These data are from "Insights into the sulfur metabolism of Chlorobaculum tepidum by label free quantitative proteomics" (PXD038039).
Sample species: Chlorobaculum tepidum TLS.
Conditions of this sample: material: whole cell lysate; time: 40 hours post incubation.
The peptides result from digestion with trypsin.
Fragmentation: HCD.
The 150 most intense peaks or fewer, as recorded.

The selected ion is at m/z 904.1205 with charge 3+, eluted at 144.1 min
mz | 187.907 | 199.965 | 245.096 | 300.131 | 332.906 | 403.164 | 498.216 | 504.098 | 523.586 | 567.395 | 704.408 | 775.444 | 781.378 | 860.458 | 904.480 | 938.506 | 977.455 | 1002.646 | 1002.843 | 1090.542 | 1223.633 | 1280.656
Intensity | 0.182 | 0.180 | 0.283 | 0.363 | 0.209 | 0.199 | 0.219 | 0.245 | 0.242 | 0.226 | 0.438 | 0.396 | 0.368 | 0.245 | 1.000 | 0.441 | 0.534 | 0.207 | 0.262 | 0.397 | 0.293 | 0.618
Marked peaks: b3 300.131 | y7 704.408 | y8 775.444 | y18-H2O 2+ 860.458 | y9 938.506 | y12 1223.633 | y13 1280.656
Candidate sequences: {"NGQNGGLNFASIASVGGDIYAGGSVTKR": "60%"}